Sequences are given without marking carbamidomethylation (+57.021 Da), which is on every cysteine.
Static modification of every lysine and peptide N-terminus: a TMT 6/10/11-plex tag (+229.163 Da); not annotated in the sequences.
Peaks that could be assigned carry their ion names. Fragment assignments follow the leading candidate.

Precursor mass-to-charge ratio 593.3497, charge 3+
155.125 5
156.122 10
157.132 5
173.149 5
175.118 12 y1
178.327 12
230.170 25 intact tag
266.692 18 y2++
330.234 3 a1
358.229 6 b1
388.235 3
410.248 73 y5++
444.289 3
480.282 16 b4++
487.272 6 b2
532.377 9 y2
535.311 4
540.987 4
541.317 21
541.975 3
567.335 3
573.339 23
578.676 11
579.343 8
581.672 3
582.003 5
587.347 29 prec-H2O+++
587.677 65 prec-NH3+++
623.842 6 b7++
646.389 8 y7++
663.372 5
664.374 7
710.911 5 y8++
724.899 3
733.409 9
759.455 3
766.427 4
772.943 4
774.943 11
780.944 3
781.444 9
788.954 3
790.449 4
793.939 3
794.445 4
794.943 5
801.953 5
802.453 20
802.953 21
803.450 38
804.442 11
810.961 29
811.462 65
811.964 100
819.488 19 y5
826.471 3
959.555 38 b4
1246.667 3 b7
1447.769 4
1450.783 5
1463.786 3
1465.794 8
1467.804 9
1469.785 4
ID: QEKDGTEKR
How sure: secure, 99%
PTMs: only the fixed ones
Molecular formula: C67[13C]12H135N18[15N]3O24
Calculated mass: 1777.0302 Da
Matched intensity: 39%
Protein's organism: Homo sapiens
Observed mass: 1777.027 Da

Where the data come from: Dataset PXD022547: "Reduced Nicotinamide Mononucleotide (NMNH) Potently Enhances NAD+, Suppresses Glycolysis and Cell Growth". The sample originates from Homo sapiens. Recorded for this sample: material: cultured cells. Protein digestion was performed with trypsin. Data were collected with HCD fragmentation on Orbitrap Fusion Lumos.